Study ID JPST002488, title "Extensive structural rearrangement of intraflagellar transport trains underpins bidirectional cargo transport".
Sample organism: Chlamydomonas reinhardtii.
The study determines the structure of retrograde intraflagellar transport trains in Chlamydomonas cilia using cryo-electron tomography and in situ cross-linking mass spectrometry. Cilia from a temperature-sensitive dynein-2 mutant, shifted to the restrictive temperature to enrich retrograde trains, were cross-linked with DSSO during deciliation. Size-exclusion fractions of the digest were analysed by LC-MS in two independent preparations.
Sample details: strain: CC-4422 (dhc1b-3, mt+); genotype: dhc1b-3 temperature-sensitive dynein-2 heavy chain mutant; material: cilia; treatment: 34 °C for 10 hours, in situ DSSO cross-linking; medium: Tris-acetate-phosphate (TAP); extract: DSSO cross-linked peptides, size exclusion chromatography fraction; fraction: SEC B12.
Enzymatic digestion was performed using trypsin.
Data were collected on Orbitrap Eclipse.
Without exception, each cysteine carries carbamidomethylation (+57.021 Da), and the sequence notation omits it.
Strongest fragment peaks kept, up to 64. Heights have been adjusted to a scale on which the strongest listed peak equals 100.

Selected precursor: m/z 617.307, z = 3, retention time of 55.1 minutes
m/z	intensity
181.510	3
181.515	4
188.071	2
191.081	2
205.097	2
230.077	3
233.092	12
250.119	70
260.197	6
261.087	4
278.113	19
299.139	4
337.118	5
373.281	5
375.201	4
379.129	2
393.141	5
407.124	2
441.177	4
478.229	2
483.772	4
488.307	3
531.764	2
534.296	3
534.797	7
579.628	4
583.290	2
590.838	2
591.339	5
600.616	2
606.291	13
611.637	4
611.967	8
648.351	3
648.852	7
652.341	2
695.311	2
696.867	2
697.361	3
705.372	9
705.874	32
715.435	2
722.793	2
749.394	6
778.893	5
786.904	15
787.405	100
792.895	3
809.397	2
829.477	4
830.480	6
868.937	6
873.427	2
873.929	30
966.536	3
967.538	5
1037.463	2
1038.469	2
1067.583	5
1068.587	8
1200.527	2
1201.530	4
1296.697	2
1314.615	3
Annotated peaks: a2 (250.119); y2 (260.197); b2-NH3 (261.087); b2 (278.113); y3 (373.281); internal-YND (393.141); b3 (441.177); y8 2+ (483.772); y4 (488.307); y9 2+ (534.296); y10 2+ (590.838); precursor-NH3 3+ (611.637); precursor-NH3 3+ isotope (611.967); y11 2+ (648.351); y12 2+ (705.372); y6 (715.435); y13 2+ (786.904); y7 (829.477); y8 (966.536); y9 (1067.583)
Candidate: NYYNDITHNNLDLIK
Match confidence: 99%
Modified residues: none | Elemental formula: C82H124N22O27 | Calculated monoisotopic mass: 1848.9006 Da | Share of listed intensity explained: 36% | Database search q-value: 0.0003 | From protein: Dynein regulatory complex subunit 4 (DRC4, Q7XJ96) | Protein positions: 234-248 | Residues whose order the peaks leave open: N1-Y2, N10-L11, I14-K15